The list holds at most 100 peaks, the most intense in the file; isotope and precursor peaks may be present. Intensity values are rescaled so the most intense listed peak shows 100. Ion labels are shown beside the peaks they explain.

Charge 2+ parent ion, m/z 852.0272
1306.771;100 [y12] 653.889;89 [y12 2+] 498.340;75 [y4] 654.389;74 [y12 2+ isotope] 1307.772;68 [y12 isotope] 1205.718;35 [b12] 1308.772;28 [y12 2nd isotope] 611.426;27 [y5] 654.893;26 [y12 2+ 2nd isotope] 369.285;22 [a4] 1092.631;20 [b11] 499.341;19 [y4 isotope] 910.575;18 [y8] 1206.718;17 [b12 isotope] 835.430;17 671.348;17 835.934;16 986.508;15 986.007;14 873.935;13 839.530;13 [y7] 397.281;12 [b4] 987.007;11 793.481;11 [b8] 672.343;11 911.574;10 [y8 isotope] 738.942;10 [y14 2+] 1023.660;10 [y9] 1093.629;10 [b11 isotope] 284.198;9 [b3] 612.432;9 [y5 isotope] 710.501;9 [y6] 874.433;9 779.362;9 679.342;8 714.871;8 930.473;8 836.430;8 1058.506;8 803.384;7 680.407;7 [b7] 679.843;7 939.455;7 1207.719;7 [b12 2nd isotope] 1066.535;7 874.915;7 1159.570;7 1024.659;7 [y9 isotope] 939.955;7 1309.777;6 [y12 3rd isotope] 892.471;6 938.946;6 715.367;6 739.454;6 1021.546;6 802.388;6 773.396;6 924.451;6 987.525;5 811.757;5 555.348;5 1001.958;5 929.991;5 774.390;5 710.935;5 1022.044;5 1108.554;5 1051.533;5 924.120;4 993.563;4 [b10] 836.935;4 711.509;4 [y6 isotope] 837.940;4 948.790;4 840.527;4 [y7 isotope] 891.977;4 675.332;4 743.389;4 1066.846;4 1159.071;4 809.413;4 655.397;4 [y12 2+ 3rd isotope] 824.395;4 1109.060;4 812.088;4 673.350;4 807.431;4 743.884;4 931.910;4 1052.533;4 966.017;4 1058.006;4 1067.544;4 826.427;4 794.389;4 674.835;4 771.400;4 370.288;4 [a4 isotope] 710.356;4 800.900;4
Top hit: LLGLPGEIAEVIPLLR (confident)
Modifications: none
Elemental formula: C80H139N19O21
Calculated monoisotopic mass: 1702.0393 Da
Precursor error: +0.3 ppm
Cleavages seen: 9 of 15
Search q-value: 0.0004
Stretches of unproven order: P5-E7, P13-R16

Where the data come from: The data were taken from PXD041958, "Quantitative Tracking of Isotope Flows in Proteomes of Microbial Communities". The sample: organism: acid mine drainage microbial community; material: biofilm; time: time point 0; setting: laboratory bioreactor, 40 °C, aerobic. Cleavage enzyme: trypsin. MS instrument: LTQ Orbitrap Velos | fragmentation: CID.